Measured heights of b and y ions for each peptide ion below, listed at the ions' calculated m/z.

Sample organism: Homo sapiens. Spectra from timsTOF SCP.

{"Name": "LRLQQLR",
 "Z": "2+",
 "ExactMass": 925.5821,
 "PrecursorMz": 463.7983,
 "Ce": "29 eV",
 "peak_list": [[752.478, 8271, "b6"], [657.404, 5541, "y5"], [639.394, 9999, "b5"], [544.320, 7123, "y4"], [511.335, 5683, "b4"], [416.262, 4963, "y3"], [383.277, 8129, "b3"], [288.203, 4675, "y2"], [270.192, 6620, "b2"]]}

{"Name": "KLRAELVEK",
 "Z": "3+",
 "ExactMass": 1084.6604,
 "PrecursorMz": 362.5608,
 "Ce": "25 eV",
 "peak_list": [[810.520, 6489, "b7"], [711.451, 2440, "b6"], [598.367, 3154, "b5"], [488.308, 5537, "y4"], [479.290, 8393, "y8++"], [405.763, 8930, "b7++"], [375.224, 6664, "y3"], [356.229, 9999, "b6++"], [299.687, 4404, "b5++"], [276.155, 6132, "y2"]]}

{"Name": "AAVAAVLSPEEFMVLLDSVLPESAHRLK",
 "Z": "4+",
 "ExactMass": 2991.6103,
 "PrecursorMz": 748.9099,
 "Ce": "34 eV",
 "peak_list": [[1185.615, 1960, "b12"], [1155.612, 2120, "y20++"], [1050.605, 2600, "y9"], [1042.564, 2920, "y18++"], [1038.547, 2680, "b11"], [978.043, 2120, "y17++"], [937.521, 1479, "y8"], [904.509, 3239, "y16++"], [838.988, 3320, "y15++"], [789.454, 9999, "y14++"], [732.912, 5361, "y13++"], [683.409, 3200, "b8"], [676.370, 3879, "y12++"], [624.394, 3479, "y5"], [618.857, 3720, "y11++"], [596.377, 2120, "b7"], [553.357, 2759, "y4"], [483.293, 5122, "b6"], [469.264, 1839, "y8++"], [416.298, 4040, "y3"], [384.224, 3120, "b5"], [313.187, 6757, "b4"]]}

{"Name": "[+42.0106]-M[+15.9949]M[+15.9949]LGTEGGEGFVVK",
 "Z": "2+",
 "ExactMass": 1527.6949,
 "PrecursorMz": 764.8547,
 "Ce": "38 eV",
 "peak_list": [[1192.621, 9462, "y12"], [1079.537, 7944, "y11"], [1022.515, 5624, "y10"], [921.468, 9999, "y9"], [794.306, 1161, "b7"], [792.425, 7319, "y8"], [737.284, 7587, "b6"], [735.404, 1697, "y7"], [678.382, 4196, "y6"], [608.242, 6430, "b5"], [549.340, 3571, "y5"], [507.194, 7680, "b4"], [492.318, 4196, "y4"], [450.173, 5000, "b3"], [345.250, 4106, "y3"], [337.089, 9193, "b2"], [246.181, 7944, "y2"]]}

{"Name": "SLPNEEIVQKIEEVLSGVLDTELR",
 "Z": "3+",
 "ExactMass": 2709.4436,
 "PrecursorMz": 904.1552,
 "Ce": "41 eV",
 "peak_list": [[1102.610, 5800, "y10"], [1010.515, 2213, "b9"], [989.526, 8241, "y9"], [964.539, 9999, "y17++"], [915.004, 6337, "y16++"], [902.494, 1832, "y8"], [882.457, 4121, "b8"], [861.470, 9618, "b15++"], [850.975, 6410, "y15++"], [845.473, 5649, "y7"], [804.928, 8319, "b14++"], [783.388, 4960, "b7"], [746.404, 4655, "y6"], [626.351, 8168, "b11++"]]}

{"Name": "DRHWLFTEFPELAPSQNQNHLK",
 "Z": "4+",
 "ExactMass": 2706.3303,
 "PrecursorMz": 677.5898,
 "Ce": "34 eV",
 "peak_list": [[1136.581, 6249, "y10"], [1085.516, 2442, "b8"], [1065.544, 568, "y9"], [956.474, 4204, "b7"], [855.426, 3864, "b6"], [811.918, 7157, "y14++"], [786.386, 2442, "b12++"], [753.400, 3579, "y6"], [738.384, 6362, "y13++"], [729.844, 2727, "b11++"], [708.358, 5566, "b5"], [665.322, 3523, "b10++"], [639.357, 5229, "y5"], [616.796, 5170, "b9++"], [595.274, 4943, "b4"], [568.794, 5737, "y10++"], [543.262, 6078, "b8++"], [533.275, 5624, "y9++"], [511.299, 4091, "y4"], [484.749, 5000, "y8++"], [478.741, 5566, "b7++"], [409.194, 5512, "b3"], [397.256, 4943, "y3"], [354.682, 7782, "b5++"], [298.140, 9999, "b4++"], [272.135, 7216, "b2"]]}